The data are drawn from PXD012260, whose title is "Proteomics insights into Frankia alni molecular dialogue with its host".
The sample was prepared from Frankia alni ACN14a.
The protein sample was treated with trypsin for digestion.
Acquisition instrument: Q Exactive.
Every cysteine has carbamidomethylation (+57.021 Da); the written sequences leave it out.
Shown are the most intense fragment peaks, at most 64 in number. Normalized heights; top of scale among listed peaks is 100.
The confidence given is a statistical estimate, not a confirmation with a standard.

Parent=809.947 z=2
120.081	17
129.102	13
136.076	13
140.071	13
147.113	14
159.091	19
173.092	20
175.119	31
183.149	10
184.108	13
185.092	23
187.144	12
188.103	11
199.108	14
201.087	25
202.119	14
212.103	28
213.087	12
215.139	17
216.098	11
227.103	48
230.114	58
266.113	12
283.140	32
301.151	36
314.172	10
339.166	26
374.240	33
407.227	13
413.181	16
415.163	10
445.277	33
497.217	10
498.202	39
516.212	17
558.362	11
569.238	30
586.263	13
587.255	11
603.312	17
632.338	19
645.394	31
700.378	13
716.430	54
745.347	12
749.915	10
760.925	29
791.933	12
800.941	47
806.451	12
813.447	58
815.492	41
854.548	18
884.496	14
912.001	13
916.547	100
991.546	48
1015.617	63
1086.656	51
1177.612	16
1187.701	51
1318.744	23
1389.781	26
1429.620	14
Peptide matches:
1. QTAMTAVTVASLAGGLK: 99%
Chemical formula: C69H123N19O23S
Theoretical neutral mass: 1617.8760 Da
Share of listed intensity explained: 53%
Bond coverage: 13 of 16
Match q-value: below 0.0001
Protein: Sugar transporter sugar binding protein (FRAAL0960, Q0RS39)
Position in protein: 289-305
Species: Frankia alni
Neutral mass: 1617.879 Da
Peak identities: 129.102 = y1-H2O, 147.113 = y1, 173.092 = int(TA), 202.119 = a2, 212.103 = b2-H2O, 213.087 = b2-NH3, 230.114 = b2, 283.140 = b3-H2O, 301.151 = b3, 374.240 = y4, 415.163 = b4-NH3, 445.277 = y5, 516.212 = b5-NH3, 558.362 = y6, 586.263 = b6-H2O, 587.255 = b6-NH3, 645.394 = y7, 716.430 = y8, 800.941 = prec-H2O++, 815.492 = y9, 916.547 = y10, 1015.617 = y11, 1086.656 = y12, 1187.701 = y13, 1318.744 = y14, 1389.781 = y15